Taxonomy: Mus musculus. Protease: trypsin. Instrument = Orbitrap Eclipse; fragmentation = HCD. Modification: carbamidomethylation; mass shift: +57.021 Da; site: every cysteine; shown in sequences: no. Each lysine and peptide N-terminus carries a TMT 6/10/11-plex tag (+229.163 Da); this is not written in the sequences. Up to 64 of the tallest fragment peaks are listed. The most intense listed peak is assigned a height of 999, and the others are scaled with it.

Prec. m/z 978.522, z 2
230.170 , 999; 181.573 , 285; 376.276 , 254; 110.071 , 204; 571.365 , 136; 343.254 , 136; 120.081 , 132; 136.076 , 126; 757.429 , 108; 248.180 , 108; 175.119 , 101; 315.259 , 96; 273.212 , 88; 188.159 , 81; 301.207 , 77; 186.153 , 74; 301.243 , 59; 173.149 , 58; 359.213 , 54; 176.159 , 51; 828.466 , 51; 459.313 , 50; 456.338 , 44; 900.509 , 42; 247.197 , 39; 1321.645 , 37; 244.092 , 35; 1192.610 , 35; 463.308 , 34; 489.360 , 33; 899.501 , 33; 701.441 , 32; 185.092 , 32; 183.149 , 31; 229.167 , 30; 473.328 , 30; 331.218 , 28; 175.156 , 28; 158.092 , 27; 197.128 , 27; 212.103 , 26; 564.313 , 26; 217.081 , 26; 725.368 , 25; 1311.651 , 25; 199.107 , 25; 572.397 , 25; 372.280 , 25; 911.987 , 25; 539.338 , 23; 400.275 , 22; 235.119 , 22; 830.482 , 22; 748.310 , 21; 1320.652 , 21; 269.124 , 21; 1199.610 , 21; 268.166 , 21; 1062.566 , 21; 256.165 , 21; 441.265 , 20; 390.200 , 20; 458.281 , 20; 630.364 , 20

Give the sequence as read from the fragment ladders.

The precursor appears at m/z 978.522 with charge 2+; its neutral mass is 1955.029 Da.

We read the b series from the N-terminus, starting from a proton (1.007):
b1 343.254: +342.247 = L/I with the terminal +229.16
b2 456.338: +113.084 = L/I
b3 571.365: +115.027 = D
b 757.429: +186.064 = a gap that fits W, or A + D, or E + G (order open)
b 828.466: +71.037 = A
b 899.501: +71.035 = A
b 1062.566: +163.065 = Y
b 1320.652: +258.086 = tentatively E + E
MH+ less water exceeds the last b ion by 617.37, corresponding to an unread stretch

So far the sequence reads LLD(186.064 Da)AAY(258.086 Da)(617.37 Da), with masses in place of the unread parts. Read L as L or I.

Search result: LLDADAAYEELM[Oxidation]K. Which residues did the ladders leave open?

186.064 = AD (calculated 186.064)
258.086 = EE (calculated 258.085)
617.37 = LM[Oxidation]K[TMT6plex] (calculated 617.377)
The whole peptide comes to 1955.033 Da, against 1955.029 measured.

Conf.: confident, 98%
Peak annotations: [(136.076, "imm Y"), (230.170, "tag ion"), (315.259, "a1"), (343.254, "b1"), (376.276, "y1"), (456.338, "b2"), (459.313, "y2-CH4SO"), (571.365, "b3"), (572.397, "y3-CH4SO"), (701.441, "y4-CH4SO"), (757.429, "b5"), (828.466, "b6"), (830.482, "y5-CH4SO"), (899.501, "b7"), (1062.566, "b8"), (1199.610, "y8"), (1320.652, "b10")]